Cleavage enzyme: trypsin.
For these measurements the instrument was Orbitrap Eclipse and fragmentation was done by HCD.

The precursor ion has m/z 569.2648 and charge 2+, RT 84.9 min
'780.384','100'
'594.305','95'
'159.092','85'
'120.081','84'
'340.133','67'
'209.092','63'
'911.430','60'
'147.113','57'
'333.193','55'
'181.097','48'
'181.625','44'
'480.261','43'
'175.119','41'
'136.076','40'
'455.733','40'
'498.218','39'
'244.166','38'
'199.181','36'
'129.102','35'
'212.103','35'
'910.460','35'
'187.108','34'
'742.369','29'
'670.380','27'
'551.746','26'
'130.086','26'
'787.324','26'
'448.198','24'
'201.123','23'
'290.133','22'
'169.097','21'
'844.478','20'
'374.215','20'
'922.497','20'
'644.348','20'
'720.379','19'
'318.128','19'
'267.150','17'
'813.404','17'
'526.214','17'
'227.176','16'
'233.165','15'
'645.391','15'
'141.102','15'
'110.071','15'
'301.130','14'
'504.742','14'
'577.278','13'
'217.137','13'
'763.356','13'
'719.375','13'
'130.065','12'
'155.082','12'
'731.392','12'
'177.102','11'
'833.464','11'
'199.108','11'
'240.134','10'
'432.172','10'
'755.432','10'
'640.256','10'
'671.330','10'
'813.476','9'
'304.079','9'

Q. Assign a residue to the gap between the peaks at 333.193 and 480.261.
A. Gap of 147.068 observed, consistent with residue mass 147.068 for phenylalanine (F).

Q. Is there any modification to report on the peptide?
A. No modifications to list.

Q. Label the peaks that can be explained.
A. 120.08 (immonium F) | 129.10 (y(1)-H2O+) | 130.09 (y(1)-NH3+) | 147.11 (y(1)+) | 159.09 (immonium W) | 199.11 (a(2)+) | 209.09 (b(2)-H2O+) | 290.13 (internal-MW-CO) | 301.13 (internal-WN) | 318.13 (internal-MW) | 333.19 (y(2)+) | 340.13 (b(3)-H2O+) | 432.17 (internal-MWN) | 448.20 (internal-WNF) | 480.26 (y(3)+) | 504.74 (y(7)++) | 526.21 (b(4)-H2O+) | 577.28 (y(4)-NH3+) | 594.31 (y(4)+) | 640.26 (b(5)-H2O+) | 763.36 (y(5)-NH3+) | 780.38 (y(5)+) | 787.32 (b(6)-H2O+) | 911.43 (y(6)+)

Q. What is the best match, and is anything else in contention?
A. EPMWNFWK
ID confidence: almost certain, 99%

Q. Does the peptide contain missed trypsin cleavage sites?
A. No, none.